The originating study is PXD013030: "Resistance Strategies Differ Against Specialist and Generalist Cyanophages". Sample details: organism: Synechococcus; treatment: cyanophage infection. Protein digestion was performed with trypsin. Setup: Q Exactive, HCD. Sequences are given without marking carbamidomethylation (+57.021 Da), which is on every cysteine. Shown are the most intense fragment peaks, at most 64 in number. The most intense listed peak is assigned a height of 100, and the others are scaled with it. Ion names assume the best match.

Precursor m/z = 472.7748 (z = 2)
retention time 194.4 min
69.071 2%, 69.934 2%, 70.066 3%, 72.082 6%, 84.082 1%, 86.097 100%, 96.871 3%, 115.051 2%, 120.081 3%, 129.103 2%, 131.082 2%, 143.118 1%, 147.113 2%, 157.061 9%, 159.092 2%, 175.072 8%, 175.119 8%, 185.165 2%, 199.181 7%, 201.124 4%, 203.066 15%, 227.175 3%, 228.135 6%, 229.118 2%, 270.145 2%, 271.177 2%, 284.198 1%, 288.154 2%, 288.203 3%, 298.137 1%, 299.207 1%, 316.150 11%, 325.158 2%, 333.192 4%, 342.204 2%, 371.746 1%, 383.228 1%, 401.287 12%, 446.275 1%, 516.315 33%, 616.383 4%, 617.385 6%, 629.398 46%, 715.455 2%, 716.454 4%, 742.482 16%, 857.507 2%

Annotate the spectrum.
86.097 imm(L/I); 175.072 a2; 175.119 y1; 199.181 IL-28 internal; 201.124 DI-28 internal; 203.066 b2; 227.175 IL internal; 229.118 DI internal; 271.177 y2-17; 288.154 a3; 288.203 y2; 298.137 b3-18; 316.150 b3; 342.204 DIL internal; 371.746 y6(2+); 401.287 y3; 516.315 y4; 629.398 y5; 742.482 y6; 857.507 y7

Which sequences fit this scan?
SDILDLLR (confident)

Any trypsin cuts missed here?
No.

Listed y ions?
y1, y2, y3, y4, y5, y6 and y7.

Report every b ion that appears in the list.
b2 and b3.

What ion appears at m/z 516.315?
Ion y4 is the peak at m/z 516.315: the last 4 residues (DLLR), charge 1+.